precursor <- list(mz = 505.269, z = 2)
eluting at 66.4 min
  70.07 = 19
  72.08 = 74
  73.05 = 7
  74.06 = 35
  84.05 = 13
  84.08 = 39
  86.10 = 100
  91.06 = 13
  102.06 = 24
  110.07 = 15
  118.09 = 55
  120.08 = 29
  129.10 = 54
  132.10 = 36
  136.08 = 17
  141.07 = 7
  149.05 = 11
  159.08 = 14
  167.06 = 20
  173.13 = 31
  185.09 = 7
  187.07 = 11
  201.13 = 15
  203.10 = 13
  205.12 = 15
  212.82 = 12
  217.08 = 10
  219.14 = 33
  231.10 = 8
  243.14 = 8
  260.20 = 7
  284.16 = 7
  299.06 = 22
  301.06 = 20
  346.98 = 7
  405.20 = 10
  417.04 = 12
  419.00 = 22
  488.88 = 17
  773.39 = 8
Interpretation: KLDFGETTV, 0.90
Modified residues: none | Formula: C45H72N10O16 | Calculated mass: 1008.5128 Da | Bonds covered: 2 of 8 | Source protein: Mitogen-activated protein kinase kinase kinase 5 (MAP3K5, Q99683) | Position in protein: 134-142 | Species: Homo sapiens | Neutral mass: 1008.523 Da | Residues whose order the peaks leave open: K1-T7
Fragment assignments: 72.08 = imm. V, 74.06 = imm. T, 84.05 = imm. E-H2O, 84.08 = imm. K-NH3, 86.10 = imm. L/I, 102.06 = imm. E, 118.09 = y1, 120.08 = imm. F, 201.13 = y2-H2O, 219.14 = y2, 773.39 = b7-H2O

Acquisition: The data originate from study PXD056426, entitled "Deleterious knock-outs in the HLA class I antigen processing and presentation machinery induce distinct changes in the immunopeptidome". The analysed material came from Homo sapiens. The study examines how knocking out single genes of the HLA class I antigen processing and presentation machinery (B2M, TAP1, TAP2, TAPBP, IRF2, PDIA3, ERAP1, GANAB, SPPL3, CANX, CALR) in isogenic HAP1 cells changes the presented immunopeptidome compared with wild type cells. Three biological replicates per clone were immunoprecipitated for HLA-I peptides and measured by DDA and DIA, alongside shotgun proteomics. Experimental condition: strain: HAP1; material: cultured cells; extract: HLA class I immunopeptides (W6/32 immunoprecipitation). These are peptides measured without any protease digest. Instrument = Q Exactive HF; fragmentation = HCD.